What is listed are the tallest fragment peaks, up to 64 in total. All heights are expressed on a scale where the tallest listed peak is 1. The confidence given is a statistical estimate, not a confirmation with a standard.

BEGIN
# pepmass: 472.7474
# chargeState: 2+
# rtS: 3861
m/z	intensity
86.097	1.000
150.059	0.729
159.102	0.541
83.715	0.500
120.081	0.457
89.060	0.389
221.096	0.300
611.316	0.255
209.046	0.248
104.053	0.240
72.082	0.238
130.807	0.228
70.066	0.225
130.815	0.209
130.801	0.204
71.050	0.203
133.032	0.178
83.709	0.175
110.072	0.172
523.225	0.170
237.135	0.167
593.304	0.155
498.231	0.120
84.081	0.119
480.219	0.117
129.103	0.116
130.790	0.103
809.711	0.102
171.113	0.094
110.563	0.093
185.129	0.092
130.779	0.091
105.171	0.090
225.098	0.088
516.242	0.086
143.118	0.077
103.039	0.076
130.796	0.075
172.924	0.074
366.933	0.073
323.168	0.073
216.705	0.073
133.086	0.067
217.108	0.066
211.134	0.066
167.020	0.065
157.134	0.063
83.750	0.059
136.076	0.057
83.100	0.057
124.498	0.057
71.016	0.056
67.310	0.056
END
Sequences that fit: {"VHSSSILAM": 0.99}
PTMs: none; Calculated mass: 943.4797 Da; Precursor error: +0.6 ppm; Matched intensity: 37%; Bonds covered: 5 of 8; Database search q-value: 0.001; Observed mass: 943.480 Da
Assigned peaks: 150.059 -> y_1 | 221.096 -> y_2 | 237.135 -> b_2 | 498.231 -> b_5 | 611.316 -> b_6 | 480.219 -> b_5-H2O | 593.304 -> b_6-H2O | 72.082 -> V immonium | 86.097 -> L/I immonium | 104.053 -> M immonium | 110.072 -> H immonium

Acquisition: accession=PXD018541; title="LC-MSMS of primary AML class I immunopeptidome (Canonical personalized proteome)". Species sampled: Homo sapiens. Conditions of this sample: material: leukemic blasts; clinical group: acute myeloid leukemia; extract: MHC class I peptides. These are peptides measured without any protease digest. Acquisition was done on Q Exactive HF.